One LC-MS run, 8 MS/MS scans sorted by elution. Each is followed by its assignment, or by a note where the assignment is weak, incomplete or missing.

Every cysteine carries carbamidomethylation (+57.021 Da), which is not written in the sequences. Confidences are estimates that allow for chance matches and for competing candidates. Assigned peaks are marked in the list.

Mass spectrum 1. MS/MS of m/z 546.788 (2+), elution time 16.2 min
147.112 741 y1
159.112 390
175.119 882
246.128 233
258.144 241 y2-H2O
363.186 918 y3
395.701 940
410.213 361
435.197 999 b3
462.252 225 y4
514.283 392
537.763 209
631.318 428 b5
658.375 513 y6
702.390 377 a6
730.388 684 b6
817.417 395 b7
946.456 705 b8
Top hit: YRDPVVSEK
P(correct): 0.99
Explained intensity: 65%

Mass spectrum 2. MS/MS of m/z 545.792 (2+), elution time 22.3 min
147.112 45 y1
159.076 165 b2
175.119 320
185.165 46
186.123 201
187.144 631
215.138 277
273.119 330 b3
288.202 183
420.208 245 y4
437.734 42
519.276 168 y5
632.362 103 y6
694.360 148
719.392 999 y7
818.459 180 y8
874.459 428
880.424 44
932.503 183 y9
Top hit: SANVSLVGSEK
P(correct): 0.99
Explained intensity: 51%

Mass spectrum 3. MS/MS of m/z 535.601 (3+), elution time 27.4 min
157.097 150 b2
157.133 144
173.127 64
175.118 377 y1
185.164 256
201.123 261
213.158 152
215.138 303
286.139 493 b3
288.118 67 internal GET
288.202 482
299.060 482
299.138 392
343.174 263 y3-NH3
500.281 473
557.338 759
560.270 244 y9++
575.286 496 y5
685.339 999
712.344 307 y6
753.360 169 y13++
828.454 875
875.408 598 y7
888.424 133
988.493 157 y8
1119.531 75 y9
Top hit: VGETVMIYHSQANR
P(correct): 0.99
Explained intensity: 37%

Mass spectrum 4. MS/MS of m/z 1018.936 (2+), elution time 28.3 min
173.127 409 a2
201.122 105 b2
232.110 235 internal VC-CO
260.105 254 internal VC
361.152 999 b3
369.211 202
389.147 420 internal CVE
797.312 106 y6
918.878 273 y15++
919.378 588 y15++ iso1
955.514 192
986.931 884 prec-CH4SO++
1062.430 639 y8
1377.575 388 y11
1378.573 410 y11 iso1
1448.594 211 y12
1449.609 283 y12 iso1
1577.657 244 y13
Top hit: TVCVEASEVHQMEQM[+15.9949]DK
P(correct): 0.50
Also possible: TVCVEASEVHQM[+15.9949]EQMDK - 0.35
Localization is not certain.

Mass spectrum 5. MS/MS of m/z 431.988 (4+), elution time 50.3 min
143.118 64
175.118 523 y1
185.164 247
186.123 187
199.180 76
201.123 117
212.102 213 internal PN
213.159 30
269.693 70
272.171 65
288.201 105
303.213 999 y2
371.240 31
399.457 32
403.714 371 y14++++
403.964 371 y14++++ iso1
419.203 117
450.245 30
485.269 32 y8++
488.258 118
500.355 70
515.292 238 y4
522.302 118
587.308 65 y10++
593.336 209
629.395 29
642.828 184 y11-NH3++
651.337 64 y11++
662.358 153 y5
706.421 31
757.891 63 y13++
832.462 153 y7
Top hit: LPNVQGFHGIFPDKR
P(correct): 0.99
Explained intensity: 66%

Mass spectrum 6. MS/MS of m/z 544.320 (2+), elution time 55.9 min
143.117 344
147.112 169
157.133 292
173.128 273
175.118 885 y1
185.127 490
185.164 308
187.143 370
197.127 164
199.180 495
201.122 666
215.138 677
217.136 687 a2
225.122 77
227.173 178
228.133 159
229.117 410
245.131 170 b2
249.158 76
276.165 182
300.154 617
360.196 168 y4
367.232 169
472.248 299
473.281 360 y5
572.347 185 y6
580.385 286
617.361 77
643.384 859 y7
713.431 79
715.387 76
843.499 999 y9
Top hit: MLSIAVIGAGR
P(correct): 0.99
Explained intensity: 38%

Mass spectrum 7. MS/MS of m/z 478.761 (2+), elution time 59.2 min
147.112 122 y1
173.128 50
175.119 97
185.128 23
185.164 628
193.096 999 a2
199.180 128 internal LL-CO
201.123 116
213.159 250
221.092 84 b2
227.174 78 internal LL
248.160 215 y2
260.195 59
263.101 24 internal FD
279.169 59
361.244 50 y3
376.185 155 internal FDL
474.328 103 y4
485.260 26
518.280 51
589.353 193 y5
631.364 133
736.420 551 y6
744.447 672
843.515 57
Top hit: GYFDLLTK
P(correct): 0.90
Explained intensity: 55%

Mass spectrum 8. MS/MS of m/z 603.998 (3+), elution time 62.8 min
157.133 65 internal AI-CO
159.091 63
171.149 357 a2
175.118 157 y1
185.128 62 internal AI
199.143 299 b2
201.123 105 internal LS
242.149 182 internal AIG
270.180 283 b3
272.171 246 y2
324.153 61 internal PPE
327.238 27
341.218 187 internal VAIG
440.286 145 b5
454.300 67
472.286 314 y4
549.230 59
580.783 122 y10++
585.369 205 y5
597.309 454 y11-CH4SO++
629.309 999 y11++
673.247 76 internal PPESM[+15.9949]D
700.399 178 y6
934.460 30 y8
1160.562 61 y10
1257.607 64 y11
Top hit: VVAIGLPPESM[+15.9949]DLSIPR
P(correct): 0.99
Explained intensity: 96%

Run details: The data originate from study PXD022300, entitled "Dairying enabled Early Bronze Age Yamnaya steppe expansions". Ancient dental calculus from individuals of the western Eurasian steppe, from the Eneolithic to the Late Bronze Age, was analysed by shotgun palaeoproteomics. The aim was to detect dietary milk proteins and their animal source, and to test whether dairying began at the start of the Early Bronze Age. Each run is one individual's calculus extract. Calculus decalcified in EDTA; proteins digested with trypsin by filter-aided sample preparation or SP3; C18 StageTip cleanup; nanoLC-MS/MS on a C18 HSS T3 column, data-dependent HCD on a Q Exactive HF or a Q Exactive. Sample conditions: organism: Homo sapiens; material: dental calculus (ancient). Enzymatic digestion was performed using trypsin. The mass spectrometer was Q Exactive HF.